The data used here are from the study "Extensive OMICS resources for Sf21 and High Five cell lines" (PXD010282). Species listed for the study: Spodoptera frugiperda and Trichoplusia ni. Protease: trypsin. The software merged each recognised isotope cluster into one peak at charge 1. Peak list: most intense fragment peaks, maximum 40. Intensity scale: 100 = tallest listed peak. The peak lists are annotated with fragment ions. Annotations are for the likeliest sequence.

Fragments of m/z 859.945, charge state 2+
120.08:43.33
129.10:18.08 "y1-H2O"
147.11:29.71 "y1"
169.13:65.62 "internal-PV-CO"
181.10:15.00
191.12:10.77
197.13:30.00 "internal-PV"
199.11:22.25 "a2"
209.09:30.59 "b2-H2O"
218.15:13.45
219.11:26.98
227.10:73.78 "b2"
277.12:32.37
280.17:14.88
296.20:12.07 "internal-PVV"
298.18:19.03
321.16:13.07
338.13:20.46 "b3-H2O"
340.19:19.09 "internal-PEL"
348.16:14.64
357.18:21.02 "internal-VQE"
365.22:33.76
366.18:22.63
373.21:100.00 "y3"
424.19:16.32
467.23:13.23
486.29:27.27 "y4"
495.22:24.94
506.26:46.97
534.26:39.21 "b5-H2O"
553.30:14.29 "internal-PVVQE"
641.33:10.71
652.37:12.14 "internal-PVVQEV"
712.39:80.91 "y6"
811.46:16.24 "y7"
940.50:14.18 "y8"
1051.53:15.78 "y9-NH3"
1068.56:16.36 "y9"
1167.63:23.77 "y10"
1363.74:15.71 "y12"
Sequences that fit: {"EPEPVVQEVPELPEK": 0.99}
Formula: C77H123N17O27
Explained intensity: 66%
Bonds covered: 10 of 14
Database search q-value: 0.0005